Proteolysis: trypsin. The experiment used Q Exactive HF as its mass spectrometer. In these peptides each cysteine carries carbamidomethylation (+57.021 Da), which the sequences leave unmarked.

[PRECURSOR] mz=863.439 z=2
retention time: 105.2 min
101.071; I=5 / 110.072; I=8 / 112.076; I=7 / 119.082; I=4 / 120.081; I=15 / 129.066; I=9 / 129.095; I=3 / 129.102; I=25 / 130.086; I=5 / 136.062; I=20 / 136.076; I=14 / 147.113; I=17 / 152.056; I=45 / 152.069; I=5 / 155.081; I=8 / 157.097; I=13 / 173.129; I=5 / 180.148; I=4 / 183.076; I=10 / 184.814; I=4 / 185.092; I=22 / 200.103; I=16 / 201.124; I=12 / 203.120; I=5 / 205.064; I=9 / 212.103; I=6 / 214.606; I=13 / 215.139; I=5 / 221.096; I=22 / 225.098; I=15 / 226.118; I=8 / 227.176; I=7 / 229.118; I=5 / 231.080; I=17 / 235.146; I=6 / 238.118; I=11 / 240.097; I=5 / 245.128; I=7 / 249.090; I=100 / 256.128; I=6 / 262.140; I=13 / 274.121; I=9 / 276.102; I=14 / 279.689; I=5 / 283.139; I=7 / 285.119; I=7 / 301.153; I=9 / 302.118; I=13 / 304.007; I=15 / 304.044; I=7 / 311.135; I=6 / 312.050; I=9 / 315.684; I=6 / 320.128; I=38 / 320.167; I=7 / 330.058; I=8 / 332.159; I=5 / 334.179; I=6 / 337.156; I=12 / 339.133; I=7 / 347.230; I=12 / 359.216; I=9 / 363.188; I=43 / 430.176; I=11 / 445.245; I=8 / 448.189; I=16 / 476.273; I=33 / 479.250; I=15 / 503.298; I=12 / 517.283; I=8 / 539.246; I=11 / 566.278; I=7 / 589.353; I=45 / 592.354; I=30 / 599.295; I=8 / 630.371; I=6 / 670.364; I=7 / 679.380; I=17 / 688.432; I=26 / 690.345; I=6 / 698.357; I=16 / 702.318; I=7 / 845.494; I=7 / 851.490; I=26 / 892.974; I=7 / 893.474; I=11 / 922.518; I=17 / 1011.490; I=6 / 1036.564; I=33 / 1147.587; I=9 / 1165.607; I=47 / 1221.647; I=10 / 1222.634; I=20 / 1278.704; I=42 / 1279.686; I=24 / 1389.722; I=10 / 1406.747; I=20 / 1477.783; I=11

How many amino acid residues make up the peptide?
Residues: 15.

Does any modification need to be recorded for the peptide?
Yes, the following: oxidation on M1.

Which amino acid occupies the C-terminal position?
It is lysine (K).

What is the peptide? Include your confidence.
M(+15.99)TAQLENAYVLLTDK (confident, 99%)

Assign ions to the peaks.
y1	147.113
y2	262.140
y3	363.188
y4	476.273
y5	589.353
y6	688.432
y7	851.490
y8	922.518
y9	1036.564
y10	1165.607
y11	1278.704
y12	1406.747
y13	1477.783
b2	249.090
b3	320.128
b4	448.189
y1-H2O	129.102
y1-NH3	130.086
y10-H2O	1147.587
y12-NH3	1389.722
b2-CH4SO	185.092
b2-H2O	231.080
b3-CH4SO	256.128
b3-H2O	302.118
b4-H2O	430.176
a2	221.096
int AQ	200.103
int LT	215.139
int LL	227.176
int TAQ-H2O	283.139
int TAQ	301.153
imm(Q)	101.071
imm(Y)	136.076

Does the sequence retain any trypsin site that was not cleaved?
The peptide contains none.

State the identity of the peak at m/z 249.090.
mz=249.090; ion=b2; description=the first 2 residues (MT), charge 1+